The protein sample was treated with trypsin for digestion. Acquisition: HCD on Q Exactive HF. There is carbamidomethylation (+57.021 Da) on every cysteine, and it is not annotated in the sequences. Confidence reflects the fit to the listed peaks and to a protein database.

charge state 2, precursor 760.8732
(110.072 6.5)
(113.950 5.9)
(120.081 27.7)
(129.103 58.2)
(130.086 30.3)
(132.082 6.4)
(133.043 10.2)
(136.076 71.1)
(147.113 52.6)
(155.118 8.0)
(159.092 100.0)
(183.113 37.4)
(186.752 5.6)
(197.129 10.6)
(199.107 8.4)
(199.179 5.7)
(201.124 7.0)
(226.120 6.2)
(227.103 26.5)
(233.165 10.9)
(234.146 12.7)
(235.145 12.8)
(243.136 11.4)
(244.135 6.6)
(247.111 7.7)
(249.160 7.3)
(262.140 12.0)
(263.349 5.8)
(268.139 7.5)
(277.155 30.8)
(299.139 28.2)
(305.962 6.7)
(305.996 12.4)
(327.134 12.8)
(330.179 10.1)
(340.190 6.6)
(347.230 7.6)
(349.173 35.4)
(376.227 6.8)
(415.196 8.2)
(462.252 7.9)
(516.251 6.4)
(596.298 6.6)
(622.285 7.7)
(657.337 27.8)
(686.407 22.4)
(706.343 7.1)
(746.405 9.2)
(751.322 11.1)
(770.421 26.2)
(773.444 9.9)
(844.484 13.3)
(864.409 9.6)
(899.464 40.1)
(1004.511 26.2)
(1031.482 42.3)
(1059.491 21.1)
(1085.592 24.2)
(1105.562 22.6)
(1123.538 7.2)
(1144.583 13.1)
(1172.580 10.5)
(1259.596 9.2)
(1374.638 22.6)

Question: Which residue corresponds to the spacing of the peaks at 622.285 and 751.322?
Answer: The gap equals 129.037 and corresponds to glutamate (E), which has a residue mass of 129.043.

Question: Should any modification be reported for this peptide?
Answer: Yes: cyclisation to pyroglutamate on the N-terminus.

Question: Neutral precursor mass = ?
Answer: 1519.732 Da, found by subtracting 1.00728 from the m/z and multiplying the difference by 2.

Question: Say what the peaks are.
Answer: 147.113 = y1, 262.140 = y2, 349.173 = y3, 462.252 = y4, 622.285 = y5, 751.322 = y6, 864.409 = y7, 268.139 = b2, 657.337 = b5, 770.421 = b6, 899.464 = b7, 1059.491 = b8, 1172.580 = b9, 1259.596 = b10, 1374.638 = b11, 129.103 = y1-H2O, 130.086 = y1-NH3, 1144.583 = a9, 516.251 = int LLEC, 120.081 = imm. F, 133.043 = imm. C(cam)

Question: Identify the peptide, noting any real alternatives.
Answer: (-17.03)-QREFLLECLSDK - 0.99

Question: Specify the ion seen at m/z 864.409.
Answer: The peak at m/z 864.409 is the ion y7, which here means the last 7 residues (LECLSDK), charge 1+.

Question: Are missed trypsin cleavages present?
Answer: 1, after R2.

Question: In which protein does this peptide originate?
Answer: DUF4132 domain-containing protein (CD630_03400, Q18D80), residues 500 to 511.

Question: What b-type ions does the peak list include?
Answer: b2, b5, b6, b7, b8, b9, b10 and b11.